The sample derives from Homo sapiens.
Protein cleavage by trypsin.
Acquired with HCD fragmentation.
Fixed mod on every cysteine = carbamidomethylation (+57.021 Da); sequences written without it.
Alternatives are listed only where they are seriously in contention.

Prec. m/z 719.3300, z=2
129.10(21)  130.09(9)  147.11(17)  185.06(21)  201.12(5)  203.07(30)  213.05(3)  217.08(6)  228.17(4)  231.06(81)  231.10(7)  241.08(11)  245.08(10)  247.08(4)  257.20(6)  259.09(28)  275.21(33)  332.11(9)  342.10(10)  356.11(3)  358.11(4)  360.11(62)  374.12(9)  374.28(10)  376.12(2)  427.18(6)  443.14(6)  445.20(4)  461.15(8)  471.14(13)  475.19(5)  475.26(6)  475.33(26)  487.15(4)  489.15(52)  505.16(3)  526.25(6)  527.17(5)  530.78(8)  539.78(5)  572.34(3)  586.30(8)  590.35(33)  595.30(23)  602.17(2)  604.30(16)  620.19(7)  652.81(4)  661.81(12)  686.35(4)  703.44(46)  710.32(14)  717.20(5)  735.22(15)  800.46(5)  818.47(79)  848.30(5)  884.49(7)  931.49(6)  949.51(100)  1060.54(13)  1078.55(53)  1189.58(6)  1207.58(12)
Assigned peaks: 129.10 = y(1)-H2O, 130.09 = y(1)-NH3, 147.11 = y(1), 201.12 = TV internal, 203.07 = a(2), 213.05 = b(2)-H2O, 217.08 = DT internal, 228.17 = VK internal, 231.06 = b(2), 241.08 = EE-H2O internal, 245.08 = DE internal, 247.08 = MD internal, 257.20 = y(2)-H2O, 259.09 = EE internal, 275.21 = y(2), 332.11 = a(3), 342.10 = b(3)-H2O, 356.11 = DEE-H2O internal, 358.11 = EMD-H2O internal, 360.11 = b(3), 374.12 = DEE internal, 374.28 = y(3), 376.12 = EMD internal, 445.20 = DIDT internal, 461.15 = a(4), 471.14 = b(4)-H2O, 475.19 = MDID internal, 475.26 = y(8)(2+), 475.33 = y(4), 489.15 = b(4), 505.16 = DEEM internal, 530.78 = y(9)-H2O(2+), 539.78 = y(9)(2+), 572.34 = y(5)-H2O, 590.35 = y(5), 595.30 = y(10)-H2O(2+), 602.17 = b(5)-H2O, 604.30 = y(10)(2+), 620.19 = b(5), 652.81 = y(11)-H2O(2+), 661.81 = y(11)(2+), 703.44 = y(6), 710.32 = precursor-H2O(2+), 717.20 = b(6)-H2O, 735.22 = b(6), 800.46 = y(7)-H2O, 818.47 = y(7), 848.30 = b(7), 931.49 = y(8)-H2O, 949.51 = y(8), 1060.54 = y(9)-H2O, 1078.55 = y(9), 1189.58 = y(10)-H2O
Putative peptide: DDEEMDIDTVKK
Estimated confidence: confident, 99%
Other possibilities: none
Chemical formula: C58H96N14O26S
Mass error: +7.9 ppm
Share of listed intensity explained: 92%
Cleavages seen: 11 of 11
Taxon: Homo sapiens
Stretches of unproven order: none